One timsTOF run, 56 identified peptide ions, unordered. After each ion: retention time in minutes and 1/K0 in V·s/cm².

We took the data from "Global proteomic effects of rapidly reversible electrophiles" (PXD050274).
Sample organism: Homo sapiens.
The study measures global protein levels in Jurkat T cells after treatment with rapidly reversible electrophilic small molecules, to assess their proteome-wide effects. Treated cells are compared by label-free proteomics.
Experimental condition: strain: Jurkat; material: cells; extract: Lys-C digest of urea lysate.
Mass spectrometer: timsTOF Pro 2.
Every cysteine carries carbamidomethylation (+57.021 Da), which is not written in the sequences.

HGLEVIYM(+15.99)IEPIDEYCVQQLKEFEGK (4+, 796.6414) RT 42.4 min; 1/K0 = 0.992
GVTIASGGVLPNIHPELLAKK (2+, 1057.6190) RT 35.4 min; 1/K0 = 1.270
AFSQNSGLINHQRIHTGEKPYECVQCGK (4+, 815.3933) RT 22.4 min; 1/K0 = 0.990
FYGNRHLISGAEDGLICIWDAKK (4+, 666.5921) RT 36.6 min; 1/K0 = 0.949
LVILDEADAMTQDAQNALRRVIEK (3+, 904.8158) RT 49.8 min; 1/K0 = 1.001
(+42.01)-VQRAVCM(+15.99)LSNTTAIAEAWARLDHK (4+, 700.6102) RT 41.2 min; 1/K0 = 0.897
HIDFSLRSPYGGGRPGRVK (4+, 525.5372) RT 24.6 min; 1/K0 = 0.858
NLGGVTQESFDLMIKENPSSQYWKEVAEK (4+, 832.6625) RT 41.2 min; 1/K0 = 0.975
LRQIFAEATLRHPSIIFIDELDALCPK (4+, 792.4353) RT 44.5 min; 1/K0 = 1.043
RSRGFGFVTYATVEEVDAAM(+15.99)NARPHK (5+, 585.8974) RT 31.7 min; 1/K0 = 0.866
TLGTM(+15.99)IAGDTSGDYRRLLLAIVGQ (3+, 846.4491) RT 48.8 min; 1/K0 = 0.974
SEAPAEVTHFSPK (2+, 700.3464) RT 23.2 min; 1/K0 = 1.003
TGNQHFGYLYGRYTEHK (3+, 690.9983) RT 23.5 min; 1/K0 = 0.910
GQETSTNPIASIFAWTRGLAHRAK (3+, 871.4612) RT 44.5 min; 1/K0 = 0.973
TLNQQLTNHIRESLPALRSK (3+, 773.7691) RT 31.1 min; 1/K0 = 1.018
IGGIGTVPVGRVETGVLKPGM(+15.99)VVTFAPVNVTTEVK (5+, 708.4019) RT 40.2 min; 1/K0 = 1.010
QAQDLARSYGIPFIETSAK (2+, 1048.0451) RT 37.2 min; 1/K0 = 1.198
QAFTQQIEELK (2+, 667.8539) RT 31.4 min; 1/K0 = 0.979
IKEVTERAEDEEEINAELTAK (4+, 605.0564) RT 26.3 min; 1/K0 = 0.866
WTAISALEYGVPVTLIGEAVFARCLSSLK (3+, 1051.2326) RT 56.7 min; 1/K0 = 1.246
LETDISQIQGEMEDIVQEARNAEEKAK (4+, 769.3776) RT 46.8 min; 1/K0 = 0.949
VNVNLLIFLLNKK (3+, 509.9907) RT 46.4 min; 1/K0 = 0.792
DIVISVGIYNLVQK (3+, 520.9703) RT 45.3 min; 1/K0 = 0.818
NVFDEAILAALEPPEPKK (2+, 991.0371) RT 45.8 min; 1/K0 = 1.236
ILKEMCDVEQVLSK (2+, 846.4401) RT 34.9 min; 1/K0 = 1.107
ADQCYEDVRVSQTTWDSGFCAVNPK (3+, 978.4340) RT 34.1 min; 1/K0 = 1.058
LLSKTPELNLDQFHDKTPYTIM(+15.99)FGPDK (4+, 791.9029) RT 36.6 min; 1/K0 = 0.960
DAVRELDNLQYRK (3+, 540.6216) RT 25.9 min; 1/K0 = 0.797
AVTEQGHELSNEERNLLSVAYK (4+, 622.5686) RT 32.4 min; 1/K0 = 0.873
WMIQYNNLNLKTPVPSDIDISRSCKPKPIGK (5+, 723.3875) RT 35.4 min; 1/K0 = 0.990
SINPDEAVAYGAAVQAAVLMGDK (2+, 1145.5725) RT 47.7 min; 1/K0 = 1.236
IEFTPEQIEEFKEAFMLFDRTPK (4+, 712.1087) RT 49.2 min; 1/K0 = 0.954
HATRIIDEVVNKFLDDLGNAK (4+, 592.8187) RT 45.3 min; 1/K0 = 0.868
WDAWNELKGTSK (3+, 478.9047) RT 30.9 min; 1/K0 = 0.759
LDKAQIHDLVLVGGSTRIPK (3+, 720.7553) RT 30.8 min; 1/K0 = 1.012
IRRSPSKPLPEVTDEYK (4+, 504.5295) RT 20.5 min; 1/K0 = 0.841
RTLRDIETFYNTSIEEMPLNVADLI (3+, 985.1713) RT 52.1 min; 1/K0 = 1.022
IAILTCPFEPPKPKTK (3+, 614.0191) RT 31.3 min; 1/K0 = 0.878
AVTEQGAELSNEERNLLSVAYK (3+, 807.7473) RT 37.1 min; 1/K0 = 1.009
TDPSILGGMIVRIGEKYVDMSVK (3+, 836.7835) RT 49.0 min; 1/K0 = 1.059
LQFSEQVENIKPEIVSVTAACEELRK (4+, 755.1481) RT 38.8 min; 1/K0 = 1.000
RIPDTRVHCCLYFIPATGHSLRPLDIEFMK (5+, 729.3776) RT 37.8 min; 1/K0 = 0.982
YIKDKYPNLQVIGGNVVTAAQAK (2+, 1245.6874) RT 32.4 min; 1/K0 = 1.273
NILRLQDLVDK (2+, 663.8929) RT 34.8 min; 1/K0 = 0.970
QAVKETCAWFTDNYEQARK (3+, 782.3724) RT 27.8 min; 1/K0 = 0.958
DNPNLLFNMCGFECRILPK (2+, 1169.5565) RT 45.1 min; 1/K0 = 1.256
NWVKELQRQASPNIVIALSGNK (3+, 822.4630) RT 37.6 min; 1/K0 = 0.963
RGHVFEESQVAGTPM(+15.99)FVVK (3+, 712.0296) RT 28.4 min; 1/K0 = 0.882
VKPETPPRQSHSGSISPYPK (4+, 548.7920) RT 17.6 min; 1/K0 = 0.844
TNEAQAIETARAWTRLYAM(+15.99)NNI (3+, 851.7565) RT 41.0 min; 1/K0 = 0.939
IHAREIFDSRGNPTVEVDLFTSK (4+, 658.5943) RT 34.1 min; 1/K0 = 0.901
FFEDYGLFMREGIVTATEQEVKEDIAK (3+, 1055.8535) RT 46.5 min; 1/K0 = 1.217
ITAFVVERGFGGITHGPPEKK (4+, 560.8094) RT 29.6 min; 1/K0 = 0.809
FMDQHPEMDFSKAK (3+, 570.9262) RT 25.6 min; 1/K0 = 0.831
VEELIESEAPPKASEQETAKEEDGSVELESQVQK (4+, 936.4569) RT 28.6 min; 1/K0 = 1.108
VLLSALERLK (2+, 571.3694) RT 33.5 min; 1/K0 = 0.943